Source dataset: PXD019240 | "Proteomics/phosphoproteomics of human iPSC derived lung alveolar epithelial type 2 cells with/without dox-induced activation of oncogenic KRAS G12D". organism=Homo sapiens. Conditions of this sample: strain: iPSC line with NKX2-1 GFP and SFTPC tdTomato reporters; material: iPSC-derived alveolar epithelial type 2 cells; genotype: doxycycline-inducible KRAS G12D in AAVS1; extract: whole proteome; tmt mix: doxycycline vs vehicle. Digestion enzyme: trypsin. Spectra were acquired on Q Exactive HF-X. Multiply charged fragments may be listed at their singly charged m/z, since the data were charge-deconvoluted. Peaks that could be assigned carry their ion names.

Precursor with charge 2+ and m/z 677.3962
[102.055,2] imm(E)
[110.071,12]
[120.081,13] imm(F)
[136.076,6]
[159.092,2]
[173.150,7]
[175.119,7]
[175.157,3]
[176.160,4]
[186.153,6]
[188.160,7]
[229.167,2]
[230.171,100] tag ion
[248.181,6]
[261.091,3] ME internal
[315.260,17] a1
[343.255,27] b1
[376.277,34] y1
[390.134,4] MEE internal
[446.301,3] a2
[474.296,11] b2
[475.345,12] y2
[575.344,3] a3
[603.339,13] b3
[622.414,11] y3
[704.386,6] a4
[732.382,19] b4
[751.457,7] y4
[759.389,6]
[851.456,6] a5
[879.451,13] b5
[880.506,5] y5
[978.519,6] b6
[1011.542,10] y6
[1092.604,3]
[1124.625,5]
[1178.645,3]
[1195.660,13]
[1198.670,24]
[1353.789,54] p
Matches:
1) (+229.16)-LMEEFVK(+229.16) (0.99)
Modified residues: a TMT 6/10/11-plex tag on the N-terminus and a TMT 6/10/11-plex tag on K7 | Elemental formula: C57[13C]8H106N10[15N]2O16S | Precursor error: -0.1 ppm | Cleavages seen: 6 of 6 | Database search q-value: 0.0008 | Protein's organism: Homo sapiens